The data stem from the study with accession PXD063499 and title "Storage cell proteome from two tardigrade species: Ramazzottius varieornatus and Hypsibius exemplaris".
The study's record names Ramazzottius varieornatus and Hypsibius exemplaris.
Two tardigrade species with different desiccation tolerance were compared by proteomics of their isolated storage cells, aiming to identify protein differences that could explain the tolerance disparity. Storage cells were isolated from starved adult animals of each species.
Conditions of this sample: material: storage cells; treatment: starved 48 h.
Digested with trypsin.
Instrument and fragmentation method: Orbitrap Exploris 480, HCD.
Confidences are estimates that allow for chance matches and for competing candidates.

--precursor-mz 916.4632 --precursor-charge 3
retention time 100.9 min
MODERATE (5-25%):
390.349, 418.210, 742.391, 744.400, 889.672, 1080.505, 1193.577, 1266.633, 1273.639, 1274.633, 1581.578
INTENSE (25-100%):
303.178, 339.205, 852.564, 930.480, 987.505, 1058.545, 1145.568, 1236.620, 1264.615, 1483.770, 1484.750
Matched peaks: 1264.615 -> b11, 987.505 -> y8, 303.178 -> y2, 1145.568 -> y10, 1483.770 -> y13, 1058.545 -> y9, 339.205 -> internal PLQ, 1236.620 -> a11, 930.480 -> y7, 1080.505 -> b9, 1274.633 -> y11 isotope, 744.400 -> y6, 1193.577 -> b10, 1273.639 -> y11, 742.391 -> y13(2+), 418.210 -> y3
Match: LSSEDRTQYLAPLQSAGWNLVDQR - probable
Theoretical neutral mass: 2746.3675 Da | Mass error: +0.1 ppm | Matched intensity: 79% | Bonds covered: 11 of 23 | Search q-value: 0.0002 | Protein match: 4a-hydroxytetrahydrobiopterin dehydratase (RvY_09864-1, A0A1D1VAU2) | Residues: 61-84 | Order taken from the database: L1-Y9, P12-L13, N19-V21, Q23-R24